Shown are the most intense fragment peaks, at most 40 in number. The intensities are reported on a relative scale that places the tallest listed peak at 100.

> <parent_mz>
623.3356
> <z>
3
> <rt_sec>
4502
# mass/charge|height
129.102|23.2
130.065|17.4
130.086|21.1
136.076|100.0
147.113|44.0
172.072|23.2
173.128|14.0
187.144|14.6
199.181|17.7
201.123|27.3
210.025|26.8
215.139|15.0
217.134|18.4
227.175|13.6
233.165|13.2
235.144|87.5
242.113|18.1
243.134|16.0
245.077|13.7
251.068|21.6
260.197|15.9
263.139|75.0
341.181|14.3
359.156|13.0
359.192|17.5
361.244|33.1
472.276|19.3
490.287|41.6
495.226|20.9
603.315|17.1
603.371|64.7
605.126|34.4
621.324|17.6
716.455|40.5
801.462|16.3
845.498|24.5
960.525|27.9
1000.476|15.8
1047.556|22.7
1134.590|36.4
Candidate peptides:
1. VYVTSALSSDELLETIK [high, 99%]
Mods: none
Calculated monoisotopic mass: 1866.9826 Da
Mass error: +1.3 ppm
Share of listed intensity explained: 77%
Backbone bonds with an ion: 12 of 16
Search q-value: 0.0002
Organism: Porites lobata
Precursor neutral mass: 1866.985 Da
What each peak is:
m/z 147.113: y1
m/z 260.197: y2
m/z 361.244: y3
m/z 490.287: y4
m/z 603.371: y5
m/z 716.455: y6
m/z 845.498: y7
m/z 960.525: y8
m/z 1047.556: y9
m/z 1134.590: y10
m/z 263.139: b2
m/z 621.324: b6
m/z 129.102: y1-H2O
m/z 130.086: y1-NH3
m/z 472.276: y4-H2O
m/z 603.315: b6-H2O
m/z 235.144: a2
m/z 173.128: internal VT-CO
m/z 187.144: internal TI-CO
m/z 199.181: internal LL-CO
m/z 201.123: internal VT
m/z 215.139: internal TI
m/z 227.175: internal LL
m/z 243.134: internal EL
m/z 245.077: internal DE
m/z 359.192: internal VTSA
m/z 136.076: imm. Y

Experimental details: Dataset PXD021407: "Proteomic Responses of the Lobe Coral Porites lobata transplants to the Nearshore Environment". The sample is from Porites lobata. Experimental condition: material: coral fragment; extract: host S9 post-mitochondrial protein fraction, tryptic digest. The sample was digested using trypsin. The spectra come from Q Exactive, and fragmentation was by HCD.